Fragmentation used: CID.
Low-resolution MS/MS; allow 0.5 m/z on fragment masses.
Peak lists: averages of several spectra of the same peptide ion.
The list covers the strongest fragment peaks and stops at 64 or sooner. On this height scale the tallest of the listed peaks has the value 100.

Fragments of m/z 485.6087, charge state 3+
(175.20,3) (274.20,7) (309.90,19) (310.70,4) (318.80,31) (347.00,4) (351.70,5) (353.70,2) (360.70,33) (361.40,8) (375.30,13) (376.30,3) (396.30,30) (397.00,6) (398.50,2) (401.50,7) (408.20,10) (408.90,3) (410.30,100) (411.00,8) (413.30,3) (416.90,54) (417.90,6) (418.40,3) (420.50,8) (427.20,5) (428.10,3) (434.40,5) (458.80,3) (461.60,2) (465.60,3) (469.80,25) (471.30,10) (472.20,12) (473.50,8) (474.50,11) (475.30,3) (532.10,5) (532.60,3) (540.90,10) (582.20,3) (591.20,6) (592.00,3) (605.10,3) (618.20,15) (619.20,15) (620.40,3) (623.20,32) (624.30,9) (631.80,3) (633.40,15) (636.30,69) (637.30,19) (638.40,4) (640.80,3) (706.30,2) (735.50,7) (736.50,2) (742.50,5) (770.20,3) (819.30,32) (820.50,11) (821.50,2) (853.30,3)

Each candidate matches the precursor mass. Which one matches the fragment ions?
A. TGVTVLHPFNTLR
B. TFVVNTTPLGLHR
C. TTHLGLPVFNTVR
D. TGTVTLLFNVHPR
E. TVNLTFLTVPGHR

(C)

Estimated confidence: 99%
Peaks accounted for:
- 410.30: b8^2
- 636.30: y5
- 416.90: y7^2
- 360.70: b7^2
- 819.30: b8
- 623.20: b6
- 318.80: y5^2
- 637.30: y5 M+1
- 619.20: y5-17
- 375.30: y3
- 472.20: y4-17
- 471.30: y4-18
- 540.90: b10^2
- 408.20: y7-17^2 or y7-18^2
- 624.30: b6 M+1
- 274.20: y2
- 376.30: y3 M+1
- 640.80: b12^2